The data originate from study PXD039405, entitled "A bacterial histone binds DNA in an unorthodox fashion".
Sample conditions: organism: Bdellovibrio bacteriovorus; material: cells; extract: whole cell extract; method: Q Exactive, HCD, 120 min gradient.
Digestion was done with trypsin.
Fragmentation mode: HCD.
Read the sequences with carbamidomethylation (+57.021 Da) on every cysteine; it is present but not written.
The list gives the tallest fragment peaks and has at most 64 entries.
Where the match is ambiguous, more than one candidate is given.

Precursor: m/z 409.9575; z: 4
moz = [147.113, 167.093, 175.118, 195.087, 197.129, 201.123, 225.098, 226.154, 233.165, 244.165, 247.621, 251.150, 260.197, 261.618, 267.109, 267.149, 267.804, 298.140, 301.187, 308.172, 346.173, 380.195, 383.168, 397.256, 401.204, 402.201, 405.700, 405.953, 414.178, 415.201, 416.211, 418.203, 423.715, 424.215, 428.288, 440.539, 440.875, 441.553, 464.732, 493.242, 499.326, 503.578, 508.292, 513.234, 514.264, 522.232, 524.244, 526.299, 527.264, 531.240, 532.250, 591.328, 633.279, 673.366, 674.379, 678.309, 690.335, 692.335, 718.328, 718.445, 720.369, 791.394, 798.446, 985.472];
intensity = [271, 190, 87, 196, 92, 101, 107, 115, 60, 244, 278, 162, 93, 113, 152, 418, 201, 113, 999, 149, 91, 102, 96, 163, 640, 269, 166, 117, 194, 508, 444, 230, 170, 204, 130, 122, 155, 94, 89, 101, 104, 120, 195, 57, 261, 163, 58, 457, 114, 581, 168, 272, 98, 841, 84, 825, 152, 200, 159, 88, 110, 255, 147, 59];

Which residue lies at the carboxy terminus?
K = lysine.

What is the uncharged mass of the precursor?
M = (m/z − 1.00728) × 4 = 1635.801 Da.

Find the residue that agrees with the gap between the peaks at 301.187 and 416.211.
The gap amounts to 115.024; the matching residue is aspartate (D) at residue mass 115.027.

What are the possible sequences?
KADSHLGHLFDDGPK
Assignment confidence: 99%

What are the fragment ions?
y1 at 147.113 | y2 at 244.165 | y3 at 301.187 | y4 at 416.211 | y5 at 531.240 | y6 at 678.309 | y7 at 791.394 | y8(2+) at 464.732 | y9 at 985.472 | y9(2+) at 493.242 | y12(3+) at 441.553 | y14(3+) at 503.578 | b4 at 402.201 | b8(2+) at 423.715 | y2-H2O at 226.154 | y5-H2O at 513.234 | b3-NH3 at 298.140 | b5-NH3 at 522.232 | b5-NH3(2+) at 261.618 | b7-NH3 at 692.335 | b8-NH3(2+) at 415.201 | prec-NH3(4+) at 405.700 | internal GH-CO at 167.093 | internal GH at 195.087 | internal SH at 225.098 | internal HL at 251.150 | internal HLG at 308.172 | prec-NH3(4+)+i at 405.953

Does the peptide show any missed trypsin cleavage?
1, located after K1.

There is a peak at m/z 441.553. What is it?
Assignment for m/z 441.553: y12(3+), i.e. the last 12 residues (SHLGHLFDDGPK), charge 3+.

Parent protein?
peptide-methionine (R)-S-oxide reductase (Bd1365, Q6MN95, Bdellovibrio bacteriovorus), residues 118 to 132.

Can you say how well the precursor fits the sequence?
The theoretical m/z is 409.9574, which gives an error of +0.2 ppm.